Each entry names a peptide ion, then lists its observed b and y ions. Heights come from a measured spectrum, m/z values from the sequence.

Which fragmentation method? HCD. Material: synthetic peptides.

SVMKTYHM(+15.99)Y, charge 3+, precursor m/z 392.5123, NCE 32
182.081,37.5 = y1+ | 187.108,47.8 = b2+ | 329.117,52.7 = y2+ | 424.210,3.9 = b7++ | 429.694,21.9 = y6++ | 466.175,100.0 = y3+ |
495.215,13.6 = y7++ | 629.239,21.5 = y4+ | 730.286,70.9 = y5+ | 858.381,37.2 = y6+ | 989.422,5.1 = y7+

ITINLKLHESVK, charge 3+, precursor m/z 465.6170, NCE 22
147.113,2.4 = y1+ | 215.139,20.1 = b2+ | 300.161,1.0 = y5++ | 333.213,0.9 = y3+ | 420.751,1.0 = y7++ | 442.266,0.8 = b4+ |
462.256,1.9 = y4+ | 477.293,3.2 = y8++ | 534.314,19.0 = y9++ | 590.856,85.8 = y10++ | 599.315,1.0 = y5+ | 624.869,2.0 = b11++ |
641.380,100.0 = y11++ | 712.399,0.9 = y6+ | 840.494,1.9 = y7+

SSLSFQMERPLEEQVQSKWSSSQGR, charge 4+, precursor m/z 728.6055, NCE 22
175.071,20.2 = b2+ | 175.119,5.7 = y1+ | 288.155,8.6 = b3+ | 375.187,11.5 = b4+ | 533.753,5.7 = b9++ | 534.263,4.6 = y5+ |
575.784,1.8 = y10++ | 615.974,3.3 = y16+++ | 621.295,3.6 = y6+ | 625.318,1.7 = y11++ | 668.008,12.2 = y17+++ | 689.347,4.7 = y12++ |
702.349,8.2 = b18+++ | 711.022,20.1 = y18+++ | 753.868,4.3 = y13++ | 754.703,31.2 = y19+++ | 781.355,4.8 = b7+ | 797.389,35.4 = y20+++ |
818.390,5.3 = y14++ | 846.412,49.2 = y21+++ | 875.422,100.0 = y22+++ | 913.117,44.2 = y23+++ | 923.458,11.4 = y16++ | 1053.020,4.2 = b18++

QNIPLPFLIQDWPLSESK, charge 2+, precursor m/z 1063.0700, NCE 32
147.113,2.4 = y1+ | 234.145,9.2 = y2+ | 243.109,100.0 = b2+ | 356.193,47.2 = b3+ | 363.187,5.7 = y3+ | 450.219,18.9 = y4+ |
453.246,6.6 = b4+ | 563.304,4.4 = y5+ | 566.330,2.0 = b5+ | 660.356,69.3 = y6+ | 780.409,15.4 = y13++ | 846.436,48.7 = y7+ |
961.463,17.4 = y8+ | 1089.521,19.6 = y9+ | 1202.605,19.4 = y10+ | 1315.689,12.2 = y11+ | 1462.758,4.5 = y12+ | 1559.810,38.0 = y13+ |
1769.947,21.9 = y15+ | 1883.031,1.4 = y16+

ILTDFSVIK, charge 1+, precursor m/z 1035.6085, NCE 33
147.113,24.5 = y1+ | 227.175,49.7 = b2+ | 260.197,47.3 = y2+ | 328.223,21.2 = b3+ | 359.265,39.2 = y3+ | 443.250,53.2 = b4+ |
446.297,84.2 = y4+ | 590.318,32.5 = b5+ | 593.366,100.0 = y5+ | 677.350,31.9 = b6+ | 708.393,27.1 = y6+ | 776.419,40.8 = b7+ |
809.440,44.2 = y7+ | 889.503,8.9 = b8+ | 922.524,14.7 = y8+

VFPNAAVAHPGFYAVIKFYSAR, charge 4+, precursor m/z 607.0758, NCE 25
175.119,1.3 = y1+ | 247.144,15.4 = b2+ | 386.211,1.0 = y6++ | 454.243,1.0 = b9++ | 492.287,1.0 = y8++ | 496.251,1.0 = y4+ |
506.942,5.2 = y13+++ | 576.307,1.4 = y15+++ | 609.330,1.7 = y16+++ | 609.338,1.7 = y10++ | 633.009,1.8 = y17+++ | 643.320,3.2 = y5+ |
656.688,5.3 = y18+++ | 694.702,6.3 = y19+++ | 698.372,1.0 = b19+++ | 727.053,88.5 = y20+++ | 727.382,100.0 = b20+++ | 759.909,8.0 = y13++ |
770.420,1.2 = b8+ | 771.415,2.3 = y6+ | 776.076,2.6 = y21+++ | 828.438,2.5 = y14++ | 863.957,3.4 = y15++ | 884.499,1.2 = y7+ |
913.491,2.4 = y16++ | 949.010,1.2 = y17++ | 984.528,2.3 = y18++